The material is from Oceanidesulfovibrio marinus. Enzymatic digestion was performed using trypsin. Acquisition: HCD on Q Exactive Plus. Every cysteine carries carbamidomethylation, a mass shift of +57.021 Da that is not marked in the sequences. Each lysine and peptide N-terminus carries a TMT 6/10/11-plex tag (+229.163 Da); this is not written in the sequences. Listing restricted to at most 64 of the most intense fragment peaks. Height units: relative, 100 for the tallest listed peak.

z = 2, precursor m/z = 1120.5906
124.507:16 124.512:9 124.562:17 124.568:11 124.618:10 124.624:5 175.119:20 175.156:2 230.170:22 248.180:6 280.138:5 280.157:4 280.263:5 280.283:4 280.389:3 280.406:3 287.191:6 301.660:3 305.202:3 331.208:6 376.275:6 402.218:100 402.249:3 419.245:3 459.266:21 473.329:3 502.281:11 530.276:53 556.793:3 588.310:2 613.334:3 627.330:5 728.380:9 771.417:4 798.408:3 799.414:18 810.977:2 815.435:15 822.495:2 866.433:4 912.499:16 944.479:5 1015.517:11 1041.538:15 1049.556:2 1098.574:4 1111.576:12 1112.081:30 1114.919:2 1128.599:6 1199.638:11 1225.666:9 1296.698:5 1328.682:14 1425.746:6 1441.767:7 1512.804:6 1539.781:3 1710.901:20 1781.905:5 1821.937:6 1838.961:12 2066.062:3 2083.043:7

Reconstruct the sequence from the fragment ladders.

With m/z 1120.5906 and charge 2+, the precursor has a neutral mass of 2239.167 Da.

In the y series, reading runs from the C-terminus and begins at water plus a proton (19.018):
y1 175.119: +156.101 = R
y? 331.208: +156.089 = tentatively R, or G + V, order unknown
y? 459.266: +128.058 = Q
y? 588.310: +129.044 = E
y? 815.435: +227.125 = tentatively A + R, or L/I + N, or Q + V, order unknown
y? 944.479: +129.044 = E
y? 1015.517: +71.038 = A
y? 1128.599: +113.082 = L/I
y? 1199.638: +71.039 = A
y? 1328.682: +129.044 = E
y? 1441.767: +113.085 = L/I
y? 1512.804: +71.037 = A
y? 1710.901: +198.097 = tentatively P + T, order unknown
y? 1838.961: +128.060 = Q
End of the y ladder to MH+: 401.21 = tentatively D + G, after taking off the terminal +229.16, order unknown

b ladder (N-terminus first), start = proton (1.007):
b1 287.191: +286.184 = G with the terminal +229.16
b2 402.218: +115.027 = D
b3 530.276: +128.058 = Q
b4 627.330: +97.054 = P
b5 728.380: +101.050 = T
b6 799.414: +71.034 = A
b7 912.499: +113.085 = L/I
b8 1041.538: +129.039 = E
b10 1225.666: +184.128 = tentatively A + L/I, order unknown
b11 1296.698: +71.032 = A
b12 1425.746: +129.048 = E
b13 1539.781: +114.035 = N
b15 1781.905: +242.124 = tentatively E + L/I, order unknown
b? 2066.062: +284.157 = tentatively Q + R, order unknown
Last b ion to whole peptide (MH+, less water): 156.10 = R

From b 1539.781, y 588.310 and the neutral mass: 113.09 = L/I

Result: GDQPTALEALAENLEQ<gap 156.089>R, incomplete where a mass is shown. Any L could be I.

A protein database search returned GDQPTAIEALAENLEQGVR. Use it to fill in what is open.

GV weighs 156.090, for the gap of 156.089.
Its calculated mass is 2239.165 Da, and the precursor gives 2239.167.

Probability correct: 99%
Fragment matches: b2 at 402.218 | b3 at 530.276 | p-NH3(2+) at 1112.081 | tag ion at 230.170 | y4 at 459.266 | y16 at 1710.901 | y1 at 175.119 | b6 at 799.414 | b7 at 912.499 | b8 at 1041.538 | y7 at 815.435 | y12 at 1328.682 | y17 at 1838.961 | p-H2O(2+) at 1111.576 | y9 at 1015.517 | a3 at 502.281 | y11 at 1199.638 | b10 at 1225.666 | b5 at 728.380 | y13 at 1441.767 | y10 at 1128.599 | b12 at 1425.746 | y14 at 1512.804 | y17-NH3 at 1821.937 | y3 at 331.208 | b1 at 287.191 | y8 at 944.479 | b15 at 1781.905 | b4 at 627.330 | b11 at 1296.698 | a6 at 771.417 | b18 at 2066.062 | y7-NH3 at 798.408 | b13 at 1539.781 | y5 at 588.310